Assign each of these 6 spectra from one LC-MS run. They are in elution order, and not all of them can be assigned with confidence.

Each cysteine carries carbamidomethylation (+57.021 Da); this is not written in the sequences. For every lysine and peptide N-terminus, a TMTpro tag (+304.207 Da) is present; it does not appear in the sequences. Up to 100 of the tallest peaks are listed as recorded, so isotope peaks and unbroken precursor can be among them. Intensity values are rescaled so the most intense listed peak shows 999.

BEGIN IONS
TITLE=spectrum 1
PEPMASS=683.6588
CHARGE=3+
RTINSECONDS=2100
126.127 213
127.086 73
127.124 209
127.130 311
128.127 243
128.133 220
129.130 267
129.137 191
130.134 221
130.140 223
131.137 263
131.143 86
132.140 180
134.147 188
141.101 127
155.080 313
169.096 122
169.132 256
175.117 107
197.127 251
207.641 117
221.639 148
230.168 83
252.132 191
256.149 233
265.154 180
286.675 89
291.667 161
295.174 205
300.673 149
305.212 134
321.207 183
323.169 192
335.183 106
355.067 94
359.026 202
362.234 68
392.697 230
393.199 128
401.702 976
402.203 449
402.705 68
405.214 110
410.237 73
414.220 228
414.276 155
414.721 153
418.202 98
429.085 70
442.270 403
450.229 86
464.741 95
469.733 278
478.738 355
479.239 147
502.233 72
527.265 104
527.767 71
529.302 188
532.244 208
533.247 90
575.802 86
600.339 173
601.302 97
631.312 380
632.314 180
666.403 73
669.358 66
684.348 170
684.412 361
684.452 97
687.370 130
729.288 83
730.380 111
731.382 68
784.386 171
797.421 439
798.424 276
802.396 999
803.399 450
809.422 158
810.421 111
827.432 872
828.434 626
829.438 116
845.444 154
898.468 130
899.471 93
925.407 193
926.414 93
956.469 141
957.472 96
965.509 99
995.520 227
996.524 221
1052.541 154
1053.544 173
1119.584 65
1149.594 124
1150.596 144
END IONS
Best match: HSASDPGPAPVVNSSS(ph)R - tentative; or HSASDPGPAPVVNSS(ph)SR - tentative; or HSASDPGPAPVVNS(ph)SSR - doubtful
Too few site-determining ions to place the modification firmly.
Assigned peaks for the first candidate: b5 (802.396), b5++ (401.702), y8-H3PO4 (827.432), y8-H3PO4 iso1 (828.434), b5 iso1 (803.399), b5++ iso1 (402.203), b1 (442.270), y6-H3PO4 (631.312), b7++ (478.738), internal PG (155.080), tag reporter (127.130), b7-H2O++ (469.733), tag reporter (129.130), tag reporter (131.137), internal PV-CO (169.132), internal PV (197.127), tag reporter (128.127), b2-H2O++ (256.149), b5-H2O++ (392.697), y8-H3PO4++ (414.220), y10-H3PO4 (995.520), tag reporter (130.140), y10-H3PO4 iso1 (996.524), tag reporter (130.134), tag reporter (128.133), tag reporter (126.127), tag reporter (127.124), y5-H3PO4 (532.244), y8 (925.407), internal PGPA (323.169), tag reporter (129.137), internal PGP (252.132), tag reporter (134.147), b2 (529.302), tag reporter (132.140), b2++ (265.154), y6-H3PO4 iso1 (632.314), b3 (600.339), y11-H3PO4 iso1 (1053.544), b5-H2O (784.386), b3-H2O++ (291.667), a1 (414.276), y11-H3PO4 (1052.541), y8-H3PO4++ iso1 (414.721), b3++ (300.673), b1++ (221.639), b7++ iso1 (479.239), y12-H3PO4 iso1 (1150.596), b7 (956.469), tag ion (305.212), b4 (687.370), y9-H3PO4 (898.468), b5-H2O++ iso1 (393.199), internal PA-CO (141.101), y12-H3PO4 (1149.594), internal PA (169.096), y8-H3PO4 iso2 (829.438), y7-H3PO4 (730.380), y1 (175.117), b4-H2O++ (335.183), b8++ (527.265), y4-H3PO4 (418.202), b7 iso1 (957.472), y9-H3PO4 iso1 (899.471), y8 iso1 (926.414), y5-H3PO4 iso1 (533.247), tag reporter (131.143), b6++ (450.229), y6 (729.288), internal PVVN (410.237), internal PG-CO (127.086), b8++ iso1 (527.767), y7-H3PO4 iso1 (731.382), b5++ iso2 (402.705), b4-H2O (669.358)

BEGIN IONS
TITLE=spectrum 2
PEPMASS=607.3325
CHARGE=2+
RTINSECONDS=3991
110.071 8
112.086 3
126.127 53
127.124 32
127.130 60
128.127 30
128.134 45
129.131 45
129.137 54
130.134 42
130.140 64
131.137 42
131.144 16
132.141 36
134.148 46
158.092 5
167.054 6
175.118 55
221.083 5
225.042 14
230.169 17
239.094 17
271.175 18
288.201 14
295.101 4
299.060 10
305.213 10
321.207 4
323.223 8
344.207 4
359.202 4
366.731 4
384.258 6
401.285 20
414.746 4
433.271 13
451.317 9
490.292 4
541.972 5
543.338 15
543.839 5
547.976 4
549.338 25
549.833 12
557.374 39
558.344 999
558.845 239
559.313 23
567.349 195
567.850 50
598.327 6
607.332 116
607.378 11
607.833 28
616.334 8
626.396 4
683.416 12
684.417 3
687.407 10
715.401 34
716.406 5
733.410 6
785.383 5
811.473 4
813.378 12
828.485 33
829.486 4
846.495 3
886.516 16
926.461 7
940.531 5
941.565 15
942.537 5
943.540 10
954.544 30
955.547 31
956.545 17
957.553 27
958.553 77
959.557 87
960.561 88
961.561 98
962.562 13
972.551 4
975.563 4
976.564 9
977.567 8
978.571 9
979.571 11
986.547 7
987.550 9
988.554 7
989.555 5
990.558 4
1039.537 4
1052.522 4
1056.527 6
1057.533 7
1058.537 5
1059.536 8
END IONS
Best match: QGS(ph)GVILR - confident
Monoisotopic mass: 1212.6552 Da
Precursor error: -3.9 ppm
Bond coverage: 6 of 7
Assigned peaks: precursor-H3PO4++ (558.344), precursor-H3PO4++ iso1 (558.845), precursor++ (607.332), tag reporter (130.140), tag reporter (127.130), y1 (175.118), tag reporter (129.137), tag reporter (126.127), tag reporter (134.148), tag reporter (128.134), tag reporter (129.131), tag reporter (131.137), tag reporter (130.134), y5 (557.374), tag reporter (132.141), b5-H3PO4 (715.401), b6-H3PO4 (828.485), tag reporter (127.124), tag reporter (128.127), precursor++ iso1 (607.833), b3-H3PO4 (559.313), y3 (401.285), y2-NH3 (271.175), tag reporter (131.144), b7-H3PO4 (941.565), y2 (288.201), b1 (433.271), b5 (813.378), y7-H3PO4 (683.416), tag ion (305.213), b4-H3PO4 (616.334), b6 (926.461), y3-NH3 (384.258), precursor-H2O++ (598.327), a5 (785.383), y1-NH3 (158.092), b5-H3PO4 iso1 (716.406), y6-H3PO4 (626.396), b6-H3PO4 iso1 (829.486), b2 (490.292), b7 (1039.537), y7-H3PO4 iso1 (684.417), imm(R-NH3) (112.086)

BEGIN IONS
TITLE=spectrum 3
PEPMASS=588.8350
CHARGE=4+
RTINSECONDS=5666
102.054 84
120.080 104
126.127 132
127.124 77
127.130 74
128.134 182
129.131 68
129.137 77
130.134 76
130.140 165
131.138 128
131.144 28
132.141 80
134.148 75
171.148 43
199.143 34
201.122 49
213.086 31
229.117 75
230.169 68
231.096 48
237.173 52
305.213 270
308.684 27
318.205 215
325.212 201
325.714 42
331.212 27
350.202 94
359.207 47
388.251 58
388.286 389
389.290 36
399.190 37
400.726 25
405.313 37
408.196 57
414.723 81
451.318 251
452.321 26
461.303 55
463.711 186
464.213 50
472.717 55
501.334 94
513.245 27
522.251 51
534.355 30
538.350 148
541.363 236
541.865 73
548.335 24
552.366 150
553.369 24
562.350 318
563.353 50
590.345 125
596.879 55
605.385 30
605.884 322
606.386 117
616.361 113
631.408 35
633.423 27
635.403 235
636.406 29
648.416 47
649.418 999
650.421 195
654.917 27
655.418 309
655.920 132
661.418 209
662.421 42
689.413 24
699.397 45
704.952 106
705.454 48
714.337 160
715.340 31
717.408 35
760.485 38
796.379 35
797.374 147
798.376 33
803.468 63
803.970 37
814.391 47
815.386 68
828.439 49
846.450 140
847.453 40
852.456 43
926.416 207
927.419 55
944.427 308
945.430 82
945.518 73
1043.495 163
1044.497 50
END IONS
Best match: T(ph)LDTEVVEKPTK - confident
Monoisotopic mass: 2351.3171 Da
Precursor error: -2.6 ppm
Bond coverage: 9 of 11
Assigned peaks: y3 (649.418), y5++ (605.884), internal EK (562.350), y6++ (655.418), b5 (944.427), tag ion (305.213), y1 (451.318), y4++ (541.363), internal VEK (661.418), b5-H2O (926.416), y3++ (325.212), y3 iso1 (650.421), tag reporter (128.134), tag reporter (130.140), b6 (1043.495), b3 (714.337), y2 (552.366), b4-H2O (797.374), b5-H3PO4 (846.450), tag reporter (126.127), y6++ iso1 (655.920), tag reporter (131.138), y5++ iso1 (606.386), b3-H3PO4 (616.361), y7++ (704.952), b2-H3PO4 (501.334), imm(E) (102.054), b5 iso1 (945.430), tag reporter (132.141), tag reporter (129.137), tag reporter (127.124), tag reporter (130.134), tag reporter (134.148), internal LD (229.117), tag reporter (127.130), y4++ iso1 (541.865), b6-H3PO4 (945.518), tag reporter (129.131), b4 (815.386), b9-H3PO4++ (803.468), y5-H2O++ (596.879), b5-H2O iso1 (927.419), internal EK iso1 (563.353), b6 iso1 (1044.497), internal LD-CO (201.122), internal TE (231.096), y7++ iso1 (705.454), internal VV-CO (171.148), b9++ (852.456), y3++ iso1 (325.714), internal VEK iso1 (662.421), b5-H3PO4 iso1 (847.453), internal VVEK (760.485), b9-H3PO4++ iso1 (803.970), y3-H2O (631.408), b4-H3PO4 (717.408), internal VV (199.143), b4-H2O iso1 (798.376), b3 iso1 (715.340), internal TE-H2O (213.086), y2-H2O (534.355), tag reporter (131.144), y1 iso1 (452.321), y2 iso1 (553.369)

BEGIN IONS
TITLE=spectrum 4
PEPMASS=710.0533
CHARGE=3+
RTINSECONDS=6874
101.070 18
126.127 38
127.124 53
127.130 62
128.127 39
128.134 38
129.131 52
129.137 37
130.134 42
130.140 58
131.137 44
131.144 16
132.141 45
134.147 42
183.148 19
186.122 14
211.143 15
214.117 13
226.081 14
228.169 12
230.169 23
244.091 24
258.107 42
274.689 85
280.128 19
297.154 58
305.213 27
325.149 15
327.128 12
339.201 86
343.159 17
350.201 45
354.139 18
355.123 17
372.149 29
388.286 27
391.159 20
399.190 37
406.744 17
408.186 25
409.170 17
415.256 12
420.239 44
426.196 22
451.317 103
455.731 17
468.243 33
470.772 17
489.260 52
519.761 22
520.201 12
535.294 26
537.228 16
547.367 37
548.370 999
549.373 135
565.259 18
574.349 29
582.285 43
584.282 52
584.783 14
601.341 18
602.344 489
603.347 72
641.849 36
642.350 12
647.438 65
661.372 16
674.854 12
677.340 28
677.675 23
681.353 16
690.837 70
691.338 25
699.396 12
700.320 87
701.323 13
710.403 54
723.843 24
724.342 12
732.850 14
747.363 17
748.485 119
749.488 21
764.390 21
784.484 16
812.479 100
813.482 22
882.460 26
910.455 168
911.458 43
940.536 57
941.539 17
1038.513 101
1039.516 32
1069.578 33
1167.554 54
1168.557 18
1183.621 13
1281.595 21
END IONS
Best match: DS(ph)LPLQENVTVPK - confident
Monoisotopic mass: 2127.1474 Da
Precursor error: -4.4 ppm
Bond coverage: 10 of 12
Assigned peaks: y2 (548.370), b3-H3PO4 (602.344), b5 (910.455), y2 iso1 (549.373), y4 (748.485), y1 (451.317), b6 (1038.513), b5-H3PO4 (812.479), b3 (700.320), internal PLQ (339.201), y2++ (274.689), b3-H3PO4 iso1 (603.347), y3 (647.438), tag reporter (127.130), tag reporter (130.140), b6-H3PO4 (940.536), b7 (1167.554), tag reporter (127.124), tag reporter (129.131), b2-H3PO4 (489.260), tag reporter (132.141), b1 (420.239), tag reporter (131.137), b5 iso1 (911.458), internal PLQEN (582.285), internal QE (258.107), tag reporter (130.134), tag reporter (134.147), tag reporter (128.127), tag reporter (126.127), tag reporter (128.134), tag reporter (129.137), b7-H3PO4 (1069.578), internal PLQE (468.243), b6 iso1 (1039.516), internal QEN (372.149), tag ion (305.213), a5 (882.460), internal EN (244.091), b5-H3PO4 iso1 (813.482), b8 (1281.595), y4 iso1 (749.488), internal LP-CO (183.148), y8-NH3++ (601.341), b7 iso1 (1168.557), imm(Q) (101.070), internal QEN-H2O (354.139), b6-H3PO4 iso1 (941.539), internal ENV (343.159), tag reporter (131.144), internal PLQENV (681.353), internal ENV-H2O (325.149), internal LP (211.143), internal EN-H2O (226.081), internal NV-CO (186.122), b3 iso1 (701.323), internal NV (214.117), b8-H3PO4 (1183.621), b4-H3PO4 (699.396)

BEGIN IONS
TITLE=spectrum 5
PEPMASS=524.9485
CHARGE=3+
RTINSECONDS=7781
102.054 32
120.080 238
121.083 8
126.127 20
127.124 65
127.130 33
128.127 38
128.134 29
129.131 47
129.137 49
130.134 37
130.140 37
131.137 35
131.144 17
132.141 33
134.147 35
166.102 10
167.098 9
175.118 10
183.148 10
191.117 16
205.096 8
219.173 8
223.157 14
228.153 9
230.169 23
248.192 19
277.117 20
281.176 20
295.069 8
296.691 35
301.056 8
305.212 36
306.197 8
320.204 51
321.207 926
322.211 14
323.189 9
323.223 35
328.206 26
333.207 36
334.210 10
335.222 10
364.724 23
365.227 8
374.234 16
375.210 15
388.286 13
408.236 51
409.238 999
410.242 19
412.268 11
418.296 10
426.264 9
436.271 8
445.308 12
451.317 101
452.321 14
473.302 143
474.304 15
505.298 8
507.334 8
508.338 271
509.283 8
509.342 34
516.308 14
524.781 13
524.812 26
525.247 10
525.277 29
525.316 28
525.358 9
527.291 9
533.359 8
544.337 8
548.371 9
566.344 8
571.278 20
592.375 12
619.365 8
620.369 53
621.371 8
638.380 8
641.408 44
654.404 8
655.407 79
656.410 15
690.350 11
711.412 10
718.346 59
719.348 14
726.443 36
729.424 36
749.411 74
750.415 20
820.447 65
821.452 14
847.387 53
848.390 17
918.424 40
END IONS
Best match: S(ph)VFEAFGK - confident
Monoisotopic mass: 1571.8246 Da
Precursor error: -0.6 ppm
Bond coverage: 6 of 7
Assigned peaks: y2 (508.338), imm(F) (120.080), b2-H3PO4 (473.302), y1 (451.317), y3 (655.407), b4-H3PO4 (749.411), tag reporter (127.124), b5-H3PO4 (820.447), b3 (718.346), b3-H3PO4 (620.369), b4 (847.387), tag reporter (129.137), tag reporter (129.131), b5 (918.424), tag reporter (128.127), tag reporter (130.140), tag reporter (130.134), tag ion (305.212), y4 (726.443), tag reporter (131.137), tag reporter (134.147), y2 iso1 (509.342), tag reporter (132.141), tag reporter (127.130), imm(E) (102.054), tag reporter (128.134), y3++ (328.206), b2 (571.278), b4-H3PO4 iso1 (750.415), tag reporter (126.127), b4 iso1 (848.390), tag reporter (131.144), b2-H3PO4 iso1 (474.304), y3 iso1 (656.410), b5-H3PO4 iso1 (821.452), b3 iso1 (719.348), y1 iso1 (452.321), a3 (690.350), b3-H3PO4 iso1 (621.371), y3-NH3 (638.380), imm(F) iso1 (121.083)

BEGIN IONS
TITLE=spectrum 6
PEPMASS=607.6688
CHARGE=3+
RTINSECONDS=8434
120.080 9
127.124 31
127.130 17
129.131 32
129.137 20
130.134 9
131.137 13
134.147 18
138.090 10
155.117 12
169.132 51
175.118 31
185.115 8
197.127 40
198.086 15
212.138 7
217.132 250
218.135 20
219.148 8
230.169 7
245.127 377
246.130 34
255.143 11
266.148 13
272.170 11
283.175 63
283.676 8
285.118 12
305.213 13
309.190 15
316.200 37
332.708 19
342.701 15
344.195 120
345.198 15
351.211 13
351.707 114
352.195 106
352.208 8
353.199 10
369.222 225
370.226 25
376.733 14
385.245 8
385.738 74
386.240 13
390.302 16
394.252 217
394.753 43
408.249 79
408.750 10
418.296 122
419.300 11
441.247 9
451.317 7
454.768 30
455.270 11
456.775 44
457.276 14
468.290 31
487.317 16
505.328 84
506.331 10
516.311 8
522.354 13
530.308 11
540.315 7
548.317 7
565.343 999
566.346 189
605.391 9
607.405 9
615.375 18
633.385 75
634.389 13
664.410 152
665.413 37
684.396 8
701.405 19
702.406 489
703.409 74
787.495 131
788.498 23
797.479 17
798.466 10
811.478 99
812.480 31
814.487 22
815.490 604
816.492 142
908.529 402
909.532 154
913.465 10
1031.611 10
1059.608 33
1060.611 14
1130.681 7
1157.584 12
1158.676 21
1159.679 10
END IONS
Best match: LSQS(ph)IPFVPVPPR - confident
Monoisotopic mass: 1819.9922 Da
Precursor error: -4.2 ppm
Bond coverage: 11 of 12
Assigned peaks: y5 (565.343), b5-H3PO4 (815.490), b4-H3PO4 (702.406), y8 (908.529), internal PF (245.127), internal PF-CO (217.132), y3 (369.222), y5 iso1 (566.346), y8 iso1 (909.532), y6 (664.410), b5-H3PO4 iso1 (816.492), b1 (418.296), internal PFV (344.195), y3-NH3 (352.195), y7 (811.478), b2 (505.328), b3 (633.385), b4-H3PO4 iso1 (703.409), y5++ (283.175), internal VP-CO (169.132), internal VP (197.127), y6 iso1 (665.413), internal PF iso1 (246.130), b7-H3PO4 (1059.608), tag reporter (129.131), y7 iso1 (812.480), y1 (175.118), tag reporter (127.124), y4 (468.290), y8++ (454.768), y3 iso1 (370.226), b8-H3PO4 (1158.676), tag reporter (129.137), internal PF-CO iso1 (218.135), y6++ (332.708), tag reporter (134.147), b3-H2O (615.375), tag reporter (127.130), a1 (390.302), b2-H2O (487.317), internal PFV iso1 (345.198), b7-H3PO4 iso1 (1060.611), internal IPFV (457.276), tag reporter (131.137), b3 iso1 (634.389), y3-H2O (351.211), tag ion (305.213), b7 (1157.584), b1 iso1 (419.300), y2 (272.170), y2-NH3 (255.143), y8++ iso1 (455.270), b5 (913.465), b8-H3PO4 iso1 (1159.679), b2 iso1 (506.331), y3-NH3 iso1 (353.199), a3 (605.391), internal PFVP (441.247), imm(F) (120.080), tag reporter (130.134), y5++ iso1 (283.676), y3++ (185.115), internal PFVPV (540.315), y5-NH3 (548.317)

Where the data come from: TMT-labelled peptides enriched for phosphopeptides (pS/pT/pY), fractionated, analysed by LC-MS with a 180 min gradient. The sample: fraction: 6. The protease here was trypsin. Fragmentation used: HCD.